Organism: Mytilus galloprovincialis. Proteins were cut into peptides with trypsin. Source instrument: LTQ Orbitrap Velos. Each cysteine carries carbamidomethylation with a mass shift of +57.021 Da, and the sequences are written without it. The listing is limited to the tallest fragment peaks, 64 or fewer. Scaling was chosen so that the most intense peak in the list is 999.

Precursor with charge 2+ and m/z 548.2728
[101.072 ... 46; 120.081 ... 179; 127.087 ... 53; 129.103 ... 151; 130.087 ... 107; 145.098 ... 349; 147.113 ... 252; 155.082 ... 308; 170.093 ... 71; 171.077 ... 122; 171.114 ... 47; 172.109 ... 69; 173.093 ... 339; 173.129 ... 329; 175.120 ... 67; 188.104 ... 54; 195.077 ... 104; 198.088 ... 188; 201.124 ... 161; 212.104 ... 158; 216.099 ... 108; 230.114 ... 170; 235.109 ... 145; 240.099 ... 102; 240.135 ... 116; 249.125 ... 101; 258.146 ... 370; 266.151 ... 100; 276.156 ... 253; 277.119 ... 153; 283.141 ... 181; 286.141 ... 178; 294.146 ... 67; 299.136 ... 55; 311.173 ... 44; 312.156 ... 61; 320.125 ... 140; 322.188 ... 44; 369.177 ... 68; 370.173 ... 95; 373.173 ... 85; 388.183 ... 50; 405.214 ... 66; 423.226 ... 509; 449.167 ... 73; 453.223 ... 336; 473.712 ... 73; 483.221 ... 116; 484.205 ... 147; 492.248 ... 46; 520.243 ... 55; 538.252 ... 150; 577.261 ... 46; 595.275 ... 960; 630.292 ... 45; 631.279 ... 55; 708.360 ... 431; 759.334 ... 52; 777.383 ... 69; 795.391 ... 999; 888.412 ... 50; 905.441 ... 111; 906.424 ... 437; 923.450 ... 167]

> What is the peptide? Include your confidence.
ATQSLGDFEK
Conf.: firm
Other possibilities: none close

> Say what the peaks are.
101.072	Q immonium
120.081	F immonium
129.103	y1-H2O
130.087	y1-NH3
145.098	a2
147.113	y1
155.082	b2-H2O
171.114	int. LG
173.093	b2
173.129	int. SL-CO
188.104	int. QS-CO
198.088	int. QS-H2O
201.124	int. SL
212.104	int. TQ-H2O
216.099	int. QS
230.114	int. TQ
249.125	int. FE-CO
258.146	y2-H2O
276.156	y2
277.119	int. FE
283.141	b3-H2O
286.141	int. LGD
320.125	int. GDF
370.173	b4-H2O
373.173	int. SLGD
388.183	b4
405.214	y3-H2O
423.226	y3
449.167	int. GDFE
453.223	y8-H2O^2
520.243	y4-H2O
538.252	y4
577.261	y5-H2O
595.275	y5
708.360	y6
777.383	y7-H2O
795.391	y7
905.441	y8-H2O
906.424	y8-NH3
923.450	y8

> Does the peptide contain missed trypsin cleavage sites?
The peptide contains none.